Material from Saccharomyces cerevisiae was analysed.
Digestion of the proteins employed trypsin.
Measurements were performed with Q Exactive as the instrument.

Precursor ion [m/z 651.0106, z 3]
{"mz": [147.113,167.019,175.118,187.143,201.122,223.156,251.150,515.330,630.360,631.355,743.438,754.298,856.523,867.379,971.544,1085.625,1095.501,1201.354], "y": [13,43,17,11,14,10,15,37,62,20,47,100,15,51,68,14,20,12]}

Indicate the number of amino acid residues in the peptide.
It has 17 residues.

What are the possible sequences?
HLSGN(deam)DEIIDLIDNLLR
Conf.: 90%

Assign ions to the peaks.
175.118 = y1 +R, 515.330 = y4 +NLL, 630.360 = y5 +D, 743.438 = y6 +I, 856.523 = y7 +L, 971.544 = y8 +D, 251.150 = b2 +HL, 754.298 = b7, 867.379 = b8 +I, 1095.501 = b10 +ID, 223.156 = a2, 201.122 = internal LS

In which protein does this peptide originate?
Casein kinase II subunit alpha (CKA1, P15790), residues 329 to 345.

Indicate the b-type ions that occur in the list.
b2, b7, b8 and b10.

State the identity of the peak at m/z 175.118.
At m/z 175.118: y1, corresponding to the last residue (R), charge 1+.

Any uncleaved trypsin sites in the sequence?
No site was missed.